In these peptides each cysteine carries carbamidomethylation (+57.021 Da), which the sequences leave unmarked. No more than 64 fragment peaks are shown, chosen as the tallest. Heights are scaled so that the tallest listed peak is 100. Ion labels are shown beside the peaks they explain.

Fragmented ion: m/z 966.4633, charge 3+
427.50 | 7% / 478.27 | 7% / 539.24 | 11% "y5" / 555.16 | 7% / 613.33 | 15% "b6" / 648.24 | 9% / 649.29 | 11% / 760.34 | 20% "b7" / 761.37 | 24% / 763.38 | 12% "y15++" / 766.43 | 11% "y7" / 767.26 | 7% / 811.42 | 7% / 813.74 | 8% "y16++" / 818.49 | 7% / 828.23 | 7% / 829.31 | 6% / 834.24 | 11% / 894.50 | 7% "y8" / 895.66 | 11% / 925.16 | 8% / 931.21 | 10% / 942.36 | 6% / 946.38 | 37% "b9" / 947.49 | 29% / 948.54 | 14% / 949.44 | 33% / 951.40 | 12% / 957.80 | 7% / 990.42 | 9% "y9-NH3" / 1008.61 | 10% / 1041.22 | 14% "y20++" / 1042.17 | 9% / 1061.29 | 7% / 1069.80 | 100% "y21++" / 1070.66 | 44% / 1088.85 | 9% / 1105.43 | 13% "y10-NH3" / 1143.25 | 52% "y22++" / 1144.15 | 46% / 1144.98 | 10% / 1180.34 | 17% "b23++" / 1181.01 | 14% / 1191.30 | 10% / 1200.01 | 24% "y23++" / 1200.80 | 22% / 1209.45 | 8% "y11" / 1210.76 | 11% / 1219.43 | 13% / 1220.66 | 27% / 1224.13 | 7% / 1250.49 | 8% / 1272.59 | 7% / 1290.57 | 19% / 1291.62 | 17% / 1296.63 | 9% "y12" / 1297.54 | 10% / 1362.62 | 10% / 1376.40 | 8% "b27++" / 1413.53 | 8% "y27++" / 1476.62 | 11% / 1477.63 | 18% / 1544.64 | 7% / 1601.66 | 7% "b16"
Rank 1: AAEEVIFGEPEVTTGASSDLQQVSSM[Oxidation]AK 0.90
PTMs: oxidation on M26
Calculated mass: 2896.3648 Da
Precursor error: +1.1 ppm
Share of listed intensity explained: 40%
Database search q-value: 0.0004
Source protein: AAA+ ATPase domain-containing protein (KP509_22G054100, A0A8T2S842)
Species: Ceratopteris richardii

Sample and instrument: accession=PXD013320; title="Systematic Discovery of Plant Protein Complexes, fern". The sample analysed here came from Ceratopteris richardii. Conditions of this sample: run type: fraction series; material: frond extract; extract: native extract, size exclusion chromatography. Proteolytic enzyme: trypsin. Data acquired on Orbitrap Fusion. Expect fragment mass errors of up to 0.5 m/z.